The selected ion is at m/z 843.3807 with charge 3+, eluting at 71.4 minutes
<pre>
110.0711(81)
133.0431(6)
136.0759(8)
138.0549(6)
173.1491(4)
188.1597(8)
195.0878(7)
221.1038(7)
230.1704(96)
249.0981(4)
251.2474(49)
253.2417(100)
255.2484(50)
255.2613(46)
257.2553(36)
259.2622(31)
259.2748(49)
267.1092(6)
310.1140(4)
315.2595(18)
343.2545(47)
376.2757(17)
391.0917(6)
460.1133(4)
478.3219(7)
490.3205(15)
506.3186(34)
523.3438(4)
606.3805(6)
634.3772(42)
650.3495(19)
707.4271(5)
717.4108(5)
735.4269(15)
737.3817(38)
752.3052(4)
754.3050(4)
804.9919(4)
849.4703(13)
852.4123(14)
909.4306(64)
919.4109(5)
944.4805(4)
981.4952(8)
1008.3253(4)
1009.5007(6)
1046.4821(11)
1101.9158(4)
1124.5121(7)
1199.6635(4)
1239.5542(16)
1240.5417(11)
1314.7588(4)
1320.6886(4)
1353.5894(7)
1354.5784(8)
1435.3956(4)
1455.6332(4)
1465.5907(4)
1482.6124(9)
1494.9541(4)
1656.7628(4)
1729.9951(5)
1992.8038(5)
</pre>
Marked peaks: y1 +K[TMT6plex] at 376.2757, y2 +N at 490.3205, y3 +C[Carbamidomethyl] at 650.3495, y4 +S at 737.3817, y5 +D at 852.4123, y6 +G at 909.4306, y7 +H at 1046.4821, b1 +[TMT6plex]-L at 343.2545, b2 +Y at 506.3186, b3 +Q at 634.3772, b4 +T at 735.4269, b5 +N at 849.4703, b6 +C[Carbamidomethyl] at 1009.5007, b7 +D at 1124.5121, b8 +D at 1239.5542, b9 +N at 1353.5894, b4-H2O at 717.4108, b10-NH3 at 1465.5907, a1 at 315.2595, a2 at 478.3219, a3 at 606.3805, a4 at 707.4271, int HG at 195.0878, int EH-H2O at 249.0981, int EH at 267.1092, int HGD at 310.1140, int C[Carbamidomethyl]DD at 391.0917, Imm-H at 110.0711, Imm-C(cam) at 133.0431, Imm-Y at 136.0759, whole tag at 230.1704
Call: [TMT6plex]-LYQTNC[Carbamidomethyl]DDNEHGDSC[Carbamidomethyl]NK[TMT6plex]
Conf.: very high, 99%
Could also be: none
Modifications: a TMT 6/10/11-plex tag on the N-terminus, carbamidomethylation on C6, carbamidomethylation on C15 and a TMT 6/10/11-plex tag on K17
Molecular formula: C96[13C]8H160N28[15N]2O39S2
Calculated mass: 2527.1109 Da
Error: +3.7 ppm
Explained intensity: 56%
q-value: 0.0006

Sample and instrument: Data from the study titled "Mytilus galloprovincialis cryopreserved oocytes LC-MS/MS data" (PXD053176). This sample is of Mytilus galloprovincialis origin. Recorded for this sample: material: oocytes; multiplexed conditions: seawater control, DMSO 1.5 M, ethylene glycol 1.5 M, each cryoprotectant with flash freezing or monitored slow freezing; fraction: 2. Digestion: trypsin. Analysis was carried out on LTQ Orbitrap Elite.